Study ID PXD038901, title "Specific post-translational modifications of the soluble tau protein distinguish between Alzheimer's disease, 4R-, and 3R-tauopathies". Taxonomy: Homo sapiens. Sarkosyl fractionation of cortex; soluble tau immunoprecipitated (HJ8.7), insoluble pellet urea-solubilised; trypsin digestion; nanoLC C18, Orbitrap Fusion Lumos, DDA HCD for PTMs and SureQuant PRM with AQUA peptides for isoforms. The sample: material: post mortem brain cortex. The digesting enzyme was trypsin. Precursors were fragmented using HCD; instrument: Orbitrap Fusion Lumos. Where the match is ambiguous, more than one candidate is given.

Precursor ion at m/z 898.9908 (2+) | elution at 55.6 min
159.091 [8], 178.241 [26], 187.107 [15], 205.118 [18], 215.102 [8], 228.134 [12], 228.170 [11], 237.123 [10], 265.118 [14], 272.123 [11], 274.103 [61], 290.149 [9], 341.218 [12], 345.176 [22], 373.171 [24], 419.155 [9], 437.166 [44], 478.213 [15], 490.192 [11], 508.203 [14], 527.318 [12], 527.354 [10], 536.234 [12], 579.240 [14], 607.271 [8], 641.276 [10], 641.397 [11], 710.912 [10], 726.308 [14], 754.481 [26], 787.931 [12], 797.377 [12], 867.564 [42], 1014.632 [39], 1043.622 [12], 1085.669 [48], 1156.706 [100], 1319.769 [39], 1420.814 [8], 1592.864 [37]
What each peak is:
205.118 → y_2 +VS
478.213 → y_5 +TGD
641.276 → y_6 +Y
228.170 → b_2 +VK
527.354 → b_5 +SVI
641.397 → b_6 +N
754.481 → b_7 +L
867.564 → b_8 +L
1014.632 → b_9 +F
1085.669 → b_10 +A
1156.706 → b_11 +A
1319.769 → b_12 +Y
1420.814 → b_13 +T
710.912 → b_13^2
1592.864 → b_15 +GD
187.107 → y_2-H2O
787.931 → b_15-H2O^2
215.102 → int. DV
228.134 → int. IN
237.123 → int. YT-CO
265.118 → int. YT
272.123 → int. GDV
274.103 → int. TGD
290.149 → int. FAA
341.218 → int. INL
373.171 → int. TGDV
437.166 → int. YTGD
Call: VKSVINLLFAAYTGDVS, very strong, 99%
Mods: none; Formula: C83H133N19O25; Calculated monoisotopic mass: 1795.9720 Da; Precursor error: -2.8 ppm; Intensity explained: 79%; Bond coverage: 11 of 16; Source protein: Glutaminase kidney isoform, mitochondrial (GLS, O94925); Organism: Homo sapiens; Order not fixed by the main ion series: V1-K2, S3-I5, G14-D15, V16-S17